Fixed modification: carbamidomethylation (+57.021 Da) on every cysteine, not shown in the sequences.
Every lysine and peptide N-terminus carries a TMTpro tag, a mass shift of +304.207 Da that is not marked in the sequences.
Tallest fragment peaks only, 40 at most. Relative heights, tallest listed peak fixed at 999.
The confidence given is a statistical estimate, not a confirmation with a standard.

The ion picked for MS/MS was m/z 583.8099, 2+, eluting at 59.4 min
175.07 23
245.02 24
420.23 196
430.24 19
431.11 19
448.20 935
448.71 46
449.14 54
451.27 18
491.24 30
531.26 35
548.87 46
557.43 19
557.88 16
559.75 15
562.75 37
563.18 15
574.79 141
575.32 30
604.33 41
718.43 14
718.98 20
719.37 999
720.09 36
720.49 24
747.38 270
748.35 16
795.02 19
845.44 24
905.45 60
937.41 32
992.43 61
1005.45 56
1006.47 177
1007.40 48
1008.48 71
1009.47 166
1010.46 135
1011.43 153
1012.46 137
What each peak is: 175.07 is y1+, 448.20 is y3+, 747.38 is y6+, 420.23 is b1+, 491.24 is b2+, 604.33 is b3+, 719.37 is b4+, 905.45 is b5+, 992.43 is b6+, 245.02 is y2-NH3+, 430.24 is y3-H2O+, 574.79 is precursor-H2O++, 748.35 is y6+ isotope
Best match: DAIDWSR
Reliability: firm, 99%
Alternative assignments: none in contention
Mass error: +0.0 ppm
Protein: 6-phosphogluconolactonase (pgl, A0ABY3WP45)
Protein's organism: Streptomyces formicae
Observed mass: 1165.605 Da
Residues whose order the peaks leave open: none

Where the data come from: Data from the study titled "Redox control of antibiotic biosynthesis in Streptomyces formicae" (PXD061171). Source species: Streptomyces formicae. Sample details: material: whole-cell biomass; medium: SFM agar; time: 5 days growth. Digestion protease: trypsin. Run on Orbitrap Eclipse, fragmented with CID. Fragment tolerance: 0.5 m/z.